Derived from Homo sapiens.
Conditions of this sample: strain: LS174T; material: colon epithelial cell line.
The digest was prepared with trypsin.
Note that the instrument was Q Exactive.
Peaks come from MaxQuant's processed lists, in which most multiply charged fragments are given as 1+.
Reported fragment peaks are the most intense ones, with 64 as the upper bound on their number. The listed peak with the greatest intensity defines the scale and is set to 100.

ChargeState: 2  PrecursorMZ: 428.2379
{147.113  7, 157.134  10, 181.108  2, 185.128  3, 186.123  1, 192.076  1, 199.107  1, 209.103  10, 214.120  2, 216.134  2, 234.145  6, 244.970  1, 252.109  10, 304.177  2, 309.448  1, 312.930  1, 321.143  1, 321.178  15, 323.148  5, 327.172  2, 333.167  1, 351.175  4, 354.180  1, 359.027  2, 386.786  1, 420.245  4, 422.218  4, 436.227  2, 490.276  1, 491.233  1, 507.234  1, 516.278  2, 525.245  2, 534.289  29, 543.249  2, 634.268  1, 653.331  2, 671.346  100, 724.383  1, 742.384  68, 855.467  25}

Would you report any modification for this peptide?
The answer is no.

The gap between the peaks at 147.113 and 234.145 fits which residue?
Observed 87.032, residue mass 87.032, matched to serine (S).

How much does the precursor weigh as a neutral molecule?
Neutral mass = 2 × (m/z − 1.00728) = 854.461 Da.

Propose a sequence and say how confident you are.
IAHNVSSK 0.99

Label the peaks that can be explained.
- 147.113: y1
- 157.134: a2
- 181.108: int AH-28
- 185.128: b2
- 186.123: int NV-28
- 209.103: int AH
- 214.120: int NV
- 216.134: y2-18
- 234.145: y2
- 252.109: int HN
- 304.177: b3-18
- 321.178: y3
- 323.148: int AHN
- 327.172: y6-18(2+)
- 351.175: int HNV
- 420.245: y4
- 422.218: int AHNV
- 436.227: b4
- 516.278: y5-18
- 534.289: y5
- 653.331: y6-18
- 671.346: y6
- 742.384: y7
- 855.467: prec

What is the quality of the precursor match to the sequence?
m/z calculated: 428.2378. Resulting error: +0.3 ppm.

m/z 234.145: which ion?
Ion: y2. m/z: 234.145. Corresponds to the last 2 residues (SK), charge 1+.

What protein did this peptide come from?
Large ribosomal subunit protein eL32 (RPL32, P62910), residues 99 to 106.

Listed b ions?
b2 and b4.